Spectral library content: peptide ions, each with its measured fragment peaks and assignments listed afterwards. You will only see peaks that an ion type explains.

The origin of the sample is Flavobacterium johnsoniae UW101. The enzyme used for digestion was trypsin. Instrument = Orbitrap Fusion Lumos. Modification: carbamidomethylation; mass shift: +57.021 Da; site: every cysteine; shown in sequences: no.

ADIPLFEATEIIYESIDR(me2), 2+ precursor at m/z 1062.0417
```text
183.1483 Th, 77 = int(IP-CO)
203.1489 Th, 49 = y1
211.1428 Th, 100 = int(IP)
358.2126 Th, 29 = int(PLF)
397.2064 Th, 24 = b4
487.2534 Th, 29 = int(PLFE)
518.2928 Th, 33 = y4
558.2847 Th, 30 = int(PLFEA)
923.4727 Th, 53 = y7
1036.5615 Th, 74 = y8
1165.5995 Th, 33 = y9
1266.6523 Th, 65 = y10
1337.6829 Th, 86 = y11
1466.7371 Th, 42 = y12
1613.7933 Th, 62 = y13
```
Certainty: strong, 90%